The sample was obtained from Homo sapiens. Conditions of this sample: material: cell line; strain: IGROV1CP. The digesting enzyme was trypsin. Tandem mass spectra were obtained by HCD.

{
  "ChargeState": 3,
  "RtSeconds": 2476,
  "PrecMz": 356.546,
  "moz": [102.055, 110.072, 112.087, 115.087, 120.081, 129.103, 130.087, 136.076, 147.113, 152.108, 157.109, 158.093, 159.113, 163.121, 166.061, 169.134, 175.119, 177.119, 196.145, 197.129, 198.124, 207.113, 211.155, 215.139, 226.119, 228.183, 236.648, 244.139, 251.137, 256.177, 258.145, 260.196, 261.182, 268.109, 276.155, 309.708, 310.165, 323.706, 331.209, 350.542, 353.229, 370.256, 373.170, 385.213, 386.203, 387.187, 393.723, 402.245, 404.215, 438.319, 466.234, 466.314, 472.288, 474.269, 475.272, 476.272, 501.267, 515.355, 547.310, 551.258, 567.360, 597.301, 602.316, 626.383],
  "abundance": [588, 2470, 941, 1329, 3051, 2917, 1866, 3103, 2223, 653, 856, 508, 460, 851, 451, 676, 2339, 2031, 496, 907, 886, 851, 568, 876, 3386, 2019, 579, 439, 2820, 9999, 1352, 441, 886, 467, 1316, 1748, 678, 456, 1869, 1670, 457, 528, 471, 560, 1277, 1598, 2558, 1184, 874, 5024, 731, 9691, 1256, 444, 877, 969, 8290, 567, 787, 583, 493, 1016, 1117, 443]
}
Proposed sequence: RVPLTPQEK (prob. 0.99)
Chemical formula: C47H82N14O14; Monoisotopic mass: 1066.6135 Da; Bond coverage: 7 of 8; From protein: N-acetylgalactosaminyltransferase 7 (GALNT7, Q86SF2); Stretches of unproven order: R1-V2
Matched peaks: {"y1 +K": 147.113, "y2 +E": 276.155, "y3 +Q": 404.215, "y4 +P": 501.267, "y4^2": 251.137, "y5 +T": 602.316, "b2 +RV": 256.177, "b3 +P": 353.229, "b3^2": 177.119, "b4 +L": 466.314, "b5 +T": 567.360, "y1-H2O": 129.103, "y1-NH3": 130.087, "y2-H2O": 258.145, "y3-H2O": 386.203, "y3-NH3": 387.187, "b6-H2O^2": 323.706, "a2": 228.183, "a4": 438.319, "precursor-H2O^3": 350.542, "internal-VP-CO": 169.134, "internal-VP": 197.129, "internal-PQ-CO": 198.124, "internal-LT": 215.139, "internal-PQ": 226.119, "Imm-E": 102.055, "Imm-R-NH3": 112.087}